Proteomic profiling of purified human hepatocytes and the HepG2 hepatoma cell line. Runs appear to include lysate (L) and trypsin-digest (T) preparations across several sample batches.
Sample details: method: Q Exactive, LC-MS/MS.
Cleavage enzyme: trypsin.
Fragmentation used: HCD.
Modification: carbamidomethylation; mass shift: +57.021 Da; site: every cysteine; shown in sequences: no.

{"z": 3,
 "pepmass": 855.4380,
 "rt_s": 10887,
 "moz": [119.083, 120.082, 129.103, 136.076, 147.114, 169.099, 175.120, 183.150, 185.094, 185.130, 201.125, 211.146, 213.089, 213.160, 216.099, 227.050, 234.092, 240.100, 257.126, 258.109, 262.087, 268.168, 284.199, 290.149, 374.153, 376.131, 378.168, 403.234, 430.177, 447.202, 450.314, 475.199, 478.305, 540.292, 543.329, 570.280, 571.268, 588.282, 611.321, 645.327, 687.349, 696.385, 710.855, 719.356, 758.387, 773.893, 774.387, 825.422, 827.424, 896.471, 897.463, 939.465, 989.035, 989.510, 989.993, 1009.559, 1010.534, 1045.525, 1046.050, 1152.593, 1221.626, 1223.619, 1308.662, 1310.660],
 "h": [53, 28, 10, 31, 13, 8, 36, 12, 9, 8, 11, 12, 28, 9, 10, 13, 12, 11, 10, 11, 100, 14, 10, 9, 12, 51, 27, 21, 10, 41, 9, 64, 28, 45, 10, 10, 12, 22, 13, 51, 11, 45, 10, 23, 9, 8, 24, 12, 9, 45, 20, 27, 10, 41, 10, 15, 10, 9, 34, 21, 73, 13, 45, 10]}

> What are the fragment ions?
m/z 175.120: y1
m/z 290.149: y2
m/z 403.234: y3
m/z 540.292: y4
m/z 696.385: y6
m/z 825.422: y7
m/z 896.471: y8
m/z 1009.559: y9
m/z 1221.626: y11
m/z 611.321: y11++
m/z 1308.662: y12
m/z 939.465: y17++
m/z 262.087: b2
m/z 376.131: b3
m/z 475.199: b4
m/z 588.282: b5
m/z 687.349: b6
m/z 758.387: b7
m/z 773.893: y14-H2O++
m/z 774.387: y14-NH3++
m/z 1223.619: y22-NH3++
m/z 570.280: b5-H2O
m/z 571.268: b5-NH3
m/z 234.092: a2
m/z 447.202: a4
m/z 185.094: internal-SP
m/z 185.130: internal-AL
m/z 213.089: internal-PD
m/z 213.160: internal-VL
m/z 216.099: internal-QS
m/z 240.100: internal-EQ-H2O
m/z 257.126: internal-QQ
m/z 258.109: internal-EQ
m/z 284.199: internal-LVA
m/z 374.153: internal-CNV

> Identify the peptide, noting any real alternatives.
TCNVLVALEQQSPDIAQ(+0.98)GVHLDR
Est. probability: 99%
Not ruled out: -

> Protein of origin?
S-adenosylmethionine synthase isoform type-2 (MAT2A, P31153), residues 103 to 125.